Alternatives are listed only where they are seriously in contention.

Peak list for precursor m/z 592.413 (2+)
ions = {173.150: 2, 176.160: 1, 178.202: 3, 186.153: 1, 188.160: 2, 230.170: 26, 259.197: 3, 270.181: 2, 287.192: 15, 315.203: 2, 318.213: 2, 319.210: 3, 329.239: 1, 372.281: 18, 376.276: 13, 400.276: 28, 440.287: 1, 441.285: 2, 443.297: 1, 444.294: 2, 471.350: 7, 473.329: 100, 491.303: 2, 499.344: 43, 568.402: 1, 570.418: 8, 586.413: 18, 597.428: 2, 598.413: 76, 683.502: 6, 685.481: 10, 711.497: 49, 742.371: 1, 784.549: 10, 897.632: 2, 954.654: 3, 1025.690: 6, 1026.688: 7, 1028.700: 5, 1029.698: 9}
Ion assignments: {"376.28": "y1", "473.33": "y2", "586.41": "y3", "685.48": "y4", "784.55": "y5", "897.63": "y6", "287.19": "b1", "400.28": "b2", "499.34": "b3", "598.41": "b4", "711.50": "b5", "568.40": "y3-H2O", "259.20": "a1", "372.28": "a2", "471.35": "a3", "570.42": "a4", "683.50": "a5", "230.17": "tag ion"}
Likeliest peptide: [TMT6plex]-GIVVIPK[TMT6plex] [85%]; [TMT6plex]-GLVVLPK[TMT6plex] [10%]
The sequence fits with Ile and with Leu.
Mods: a TMT 6/10/11-plex tag on the N-terminus and a TMT 6/10/11-plex tag on K7 | Chemical formula: C51[13C]8H104N10[15N]2O12 | Theoretical neutral mass: 1182.8106 Da | Matched intensity: 88%

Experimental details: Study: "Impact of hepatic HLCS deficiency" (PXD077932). The sample comes from Mus musculus. Sample conditions: run type: fraction series; material: liver; genotype: Hlcs floxed; time: 24 h fasted; tmt mix: eGFP-injected control and iCre-injected Hlcs liver knockout; fraction: 24. Digestion protease: trypsin. Recorded with HCD fragmentation (instrument: Orbitrap Fusion Lumos).